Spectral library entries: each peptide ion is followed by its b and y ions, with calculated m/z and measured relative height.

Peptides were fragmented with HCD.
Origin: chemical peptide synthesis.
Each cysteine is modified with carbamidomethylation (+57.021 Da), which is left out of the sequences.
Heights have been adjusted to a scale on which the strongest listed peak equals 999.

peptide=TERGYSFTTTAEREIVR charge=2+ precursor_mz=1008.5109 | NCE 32
1629.750 | 157 <b14>
1344.607 | 423 <b12>
957.987 | 191 <y16^2+>
942.432 | 193 <b8>
921.455 | 798 <b16^2+>
893.466 | 974 <y15^2+>
871.921 | 374 <b15^2+>
815.415 | 451 <y14^2+>
672.415 | 999 <y5>
516.314 | 541 <y4>
444.220 | 157 <b4>
387.271 | 500 <y3>
387.199 | 829 <b3>
231.098 | 148 <b2>
175.119 | 967 <y1>

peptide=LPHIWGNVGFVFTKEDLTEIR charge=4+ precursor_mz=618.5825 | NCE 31
1251.658 | 71 <y10>
1121.589 | 86 <b10>
1104.589 | 145 <y9>
1003.542 | 140 <y8>
974.521 | 221 <b9>
917.499 | 90 <b8>
875.447 | 292 <y7>
827.446 | 136 <y14^2+>
818.431 | 460 <b7>
777.912 | 977 <y13^2+>
766.404 | 248 <b20^3+>
749.401 | 450 <y12^2+>
746.404 | 231 <y6>
704.388 | 87 <b6>
684.367 | 71 <b12^2+>
675.867 | 586 <y11^2+>
626.333 | 999 <y10^2+>
552.798 | 310 <y9^2+>
518.293 | 183 <y4>
502.275 | 206 <y8^2+>
487.764 | 56 <b9^2+>
461.287 | 59 <b4>
417.246 | 89 <y3>
409.719 | 65 <b7^2+>
348.203 | 102 <b3>
288.203 | 217 <y2>
211.144 | 525 <b2>
175.119 | 282 <y1>

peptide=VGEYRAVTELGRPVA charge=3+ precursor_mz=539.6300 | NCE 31
1012.579 | 5 <y10>
1005.500 | 88 <b9>
941.541 | 5 <y9>
876.457 | 40 <b8>
842.473 | 115 <y8>
775.410 | 82 <b7>
764.418 | 27 <b14^2+>
759.407 | 999 <y14^2+>
741.425 | 122 <y7>
730.896 | 237 <y13^2+>
714.883 | 23 <b13^2+>
676.341 | 82 <b6>
666.375 | 214 <y12^2+>
612.383 | 203 <y6>
605.304 | 11 <b5>
588.306 | 10 <b11^2+>
584.844 | 17 <y11^2+>
503.254 | 17 <b9^2+>
499.299 | 303 <y5>
449.203 | 4 <b4>
442.277 | 9 <y4>
438.732 | 23 <b8^2+>
421.740 | 13 <y8^2+>
388.208 | 16 <b7^2+>
338.674 | 21 <b6^2+>
306.695 | 22 <y6^2+>
303.156 | 5 <b5^2+>
286.176 | 24 <y3>
286.140 | 18 <b3>
189.123 | 4 <y2>
157.097 | 70 <b2>

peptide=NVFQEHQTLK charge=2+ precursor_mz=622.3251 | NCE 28
1129.600 | 10 <y9>
1097.537 | 50 <b9>
1030.532 | 999 <y8>
984.453 | 62 <b8>
883.463 | 362 <y7>
755.405 | 276 <y6>
626.362 | 229 <y5>
618.288 | 30 <b5>
565.304 | 141 <y9^2+>
515.769 | 711 <y8^2+>
492.730 | 8 <b8^2+>
489.303 | 89 <y4>
489.246 | 15 <b4>
442.235 | 37 <y7^2+>
378.206 | 18 <y6^2+>
361.245 | 75 <y3>
361.187 | 138 <b3>
260.197 | 67 <y2>
214.119 | 464 <b2>
147.113 | 134 <y1>

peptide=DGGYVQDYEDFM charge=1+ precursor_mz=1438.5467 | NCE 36
1142.427 | 8 <b10>
1027.400 | 12 <b9>
947.345 | 11 <y7>
898.358 | 31 <b8>
735.294 | 90 <b7>
704.260 | 9 <y5>
620.267 | 92 <b6>
541.196 | 15 <y4>
492.209 | 316 <b5>
412.154 | 9 <y3>
393.140 | 999 <b4>
297.127 | 82 <y2>
230.077 | 413 <b3>
173.056 | 47 <b2>
150.058 | 24 <y1>

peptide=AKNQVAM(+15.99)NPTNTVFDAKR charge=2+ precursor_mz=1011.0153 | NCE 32
1579.790 | 69 <y14>
1480.721 | 268 <y13>
1409.684 | 131 <y12>
1262.649 | 382 <y11>
1148.606 | 999 <y10>
1051.553 | 81 <y9>
975.497 | 44 <y17^2+>
950.505 | 110 <y8>
911.449 | 95 <y16^2+>
873.425 | 203 <b8>
854.428 | 60 <y15^2+>
836.462 | 116 <y7>
790.398 | 20 <y14^2+>
759.382 | 90 <b7>
740.864 | 26 <y13^2+>
735.415 | 98 <y6>
636.346 | 260 <y5>
612.346 | 134 <b6>
593.288 | 19 <b11^2+>
574.807 | 18 <y10^2+>
541.309 | 252 <b5>
489.278 | 134 <y4>
442.241 | 151 <b4>
374.251 | 642 <y3>
314.182 | 143 <b3>
303.214 | 78 <y2>
200.139 | 193 <b2>
175.119 | 403 <y1>

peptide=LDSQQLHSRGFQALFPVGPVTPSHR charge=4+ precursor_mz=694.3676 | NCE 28
1089.576 | 51 <b20^2+>
991.516 | 209 <b18^2+>
963.005 | 169 <b17^2+>
949.521 | 86 <y9>
913.471 | 110 <b16^2+>
864.944 | 999 <b15^2+>
855.460 | 37 <y16^2+>
850.453 | 415 <y8>
822.410 | 32 <b7>
793.432 | 236 <y7>
791.410 | 719 <b14^2+>
760.403 | 73 <b21^3+>
734.868 | 385 <b13^2+>
699.350 | 60 <b12^2+>
697.373 | 32 <y19^3+>
696.379 | 104 <y6>
685.352 | 164 <b6>
609.316 | 40 <b16^3+>
597.310 | 406 <y5>
572.267 | 25 <b5>
527.943 | 31 <b14^3+>
523.791 | 226 <y10^2+>
496.263 | 570 <y4>
490.248 | 31 <b13^3+>
425.730 | 419 <y8^2+>
399.210 | 33 <y3>
397.219 | 367 <y7^2+>
248.635 | 85 <y4^2+>
175.119 | 59 <y1>

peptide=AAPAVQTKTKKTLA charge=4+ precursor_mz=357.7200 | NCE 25
789.519 | 26 <y7>
661.424 | 40 <y6>
594.869 | 324 <y11^2+>
559.351 | 177 <y10^2+>
509.816 | 68 <y9^2+>
452.945 | 36 <y13^3+>
445.787 | 88 <y8^2+>
429.266 | 999 <y12^3+>
203.139 | 29 <y2>
143.081 | 143 <b2>

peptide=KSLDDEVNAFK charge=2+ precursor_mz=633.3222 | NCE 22
1137.542 | 999 <y10>
1119.532 | 282 <b10>
1050.510 | 277 <y9>
972.463 | 250 <b9>
937.426 | 197 <y8>
901.426 | 66 <b8>
822.399 | 309 <y7>
787.383 | 71 <b7>
707.372 | 217 <y6>
688.315 | 78 <b6>
578.330 | 83 <y5>
569.275 | 33 <y10^2+>
560.269 | 56 <b10^2+>
559.272 | 189 <b5>
486.735 | 115 <b9^2+>
479.261 | 107 <y4>
451.217 | 41 <b8^2+>
444.245 | 267 <b4>
365.218 | 78 <y3>
329.218 | 69 <b3>
294.181 | 233 <y2>
289.668 | 19 <y5^2+>
216.134 | 141 <b2>
147.113 | 268 <y1>

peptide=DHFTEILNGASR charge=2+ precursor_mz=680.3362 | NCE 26
1185.553 | 5 <b11>
1107.579 | 581 <y10>
1098.521 | 9 <b10>
1027.484 | 9 <b9>
970.463 | 21 <b8>
960.511 | 573 <y9>
859.463 | 206 <y8>
856.420 | 54 <b7>
743.336 | 111 <b6>
730.421 | 209 <y7>
630.252 | 135 <b5>
622.823 | 228 <y11^2+>
617.337 | 238 <y6>
554.293 | 8 <y10^2+>
514.246 | 5 <b9^2+>
504.252 | 146 <y5>
501.209 | 108 <b4>
400.162 | 461 <b3>
390.210 | 64 <y4>
372.172 | 7 <b6^2+>
333.188 | 11 <y3>
262.151 | 26 <y2>
253.093 | 999 <b2>
175.119 | 23 <y1>

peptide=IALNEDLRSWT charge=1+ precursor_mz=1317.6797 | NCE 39
925.510 | 178 <b8>
777.389 | 88 <y6>
662.362 | 999 <y5>
656.325 | 168 <b6>
549.278 | 146 <y4>
541.298 | 71 <b5>
412.255 | 66 <b4>
306.145 | 70 <y2>
298.213 | 171 <b3>
185.128 | 562 <b2>

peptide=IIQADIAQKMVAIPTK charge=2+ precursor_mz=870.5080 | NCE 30
1513.841 | 57 <y14>
1395.803 | 184 <b13>
1385.782 | 110 <y13>
1314.745 | 94 <y12>
1282.719 | 117 <b12>
1211.682 | 60 <b11>
1199.718 | 74 <y11>
1112.613 | 57 <b10>
1086.634 | 198 <y10>
1015.597 | 79 <y9>
981.573 | 21 <b9>
887.538 | 65 <y8>
853.478 | 61 <b8>
813.966 | 111 <y15^2+>
759.443 | 53 <y7>
757.424 | 302 <y14^2+>
725.419 | 61 <b7>
693.395 | 62 <y13^2+>
657.876 | 31 <y12^2+>
654.382 | 89 <b6>
641.863 | 21 <b12^2+>
628.403 | 34 <y6>
606.344 | 19 <b11^2+>
600.363 | 32 <y11^2+>
556.810 | 13 <b10^2+>
543.821 | 4 <y10^2+>
541.298 | 140 <b5>
529.334 | 72 <y5>
491.290 | 27 <b9^2+>
458.297 | 87 <y4>
426.271 | 48 <b4>
355.234 | 141 <b3>
345.213 | 999 <y3>
248.160 | 56 <y2>
227.175 | 88 <b2>
147.113 | 67 <y1>

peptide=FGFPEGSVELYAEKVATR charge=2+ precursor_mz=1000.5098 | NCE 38
1648.854 | 197 <y15>
1551.801 | 146 <y14>
1422.759 | 457 <y13>
1365.737 | 252 <y12>
1278.705 | 341 <y11>
1179.637 | 885 <y10>
1050.594 | 730 <y9>
937.510 | 999 <y8>
824.931 | 230 <y15^2+>
776.404 | 60 <y14^2+>
774.447 | 719 <y7>
711.883 | 26 <y13^2+>
703.410 | 298 <y6>
683.372 | 22 <y12^2+>
574.367 | 530 <y5>
449.218 | 31 <b4>
446.272 | 278 <y4>
352.166 | 82 <b3>
347.204 | 347 <y3>
276.167 | 122 <y2>
205.097 | 311 <b2>
175.119 | 298 <y1>